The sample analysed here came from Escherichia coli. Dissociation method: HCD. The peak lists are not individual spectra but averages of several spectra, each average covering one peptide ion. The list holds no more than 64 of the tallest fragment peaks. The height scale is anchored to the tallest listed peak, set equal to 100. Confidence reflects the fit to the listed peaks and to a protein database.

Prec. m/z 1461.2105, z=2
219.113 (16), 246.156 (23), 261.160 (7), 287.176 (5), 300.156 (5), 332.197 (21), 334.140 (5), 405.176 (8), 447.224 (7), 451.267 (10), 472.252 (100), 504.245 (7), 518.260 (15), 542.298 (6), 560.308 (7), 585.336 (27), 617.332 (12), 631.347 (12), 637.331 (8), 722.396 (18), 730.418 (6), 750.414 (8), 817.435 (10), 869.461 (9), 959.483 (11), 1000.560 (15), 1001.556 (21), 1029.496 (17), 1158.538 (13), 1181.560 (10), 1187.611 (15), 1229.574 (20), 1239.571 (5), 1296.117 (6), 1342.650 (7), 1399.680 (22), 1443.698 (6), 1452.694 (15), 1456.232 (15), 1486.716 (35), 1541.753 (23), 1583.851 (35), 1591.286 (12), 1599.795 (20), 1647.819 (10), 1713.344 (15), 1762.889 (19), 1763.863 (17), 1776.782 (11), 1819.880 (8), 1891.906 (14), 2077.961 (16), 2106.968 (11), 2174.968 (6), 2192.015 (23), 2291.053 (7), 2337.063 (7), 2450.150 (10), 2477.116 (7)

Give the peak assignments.
y2 = 246.16, y4 = 472.25, y5 = 585.34, y6 = 722.40, y7 = 869.46, y8 = 1029.50, y9 = 1158.54, y10 = 1229.57, y11 = 1342.65, y12 = 1399.68, y13 = 1486.72, y14 = 1599.80, y16 = 1891.91, y18 = 2077.96, y19 = 2192.02, y20 = 2291.05, y21 2+ = 1181.56, y22 = 2477.12, b2 = 219.11, b3 = 332.20, b5 = 560.31, b6 = 631.35, b7 = 730.42, b21 = 2337.06, b22 = 2450.15, y19-NH3 = 2174.97, b5-H2O = 542.30, precursor-NH3 2+ = 1452.69, int IDA = 300.16

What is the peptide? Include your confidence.
FAIIDAVNGEEYLSGLAEC(cam)FHLPEAR
Probability correct: 99%
Other candidates: none in contention

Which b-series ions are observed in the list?
b2, b3, b5, b6, b7, b21 and b22.

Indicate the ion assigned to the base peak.
What appears at m/z 472.252 is y4, namely the last 4 residues (PEAR), charge 1+.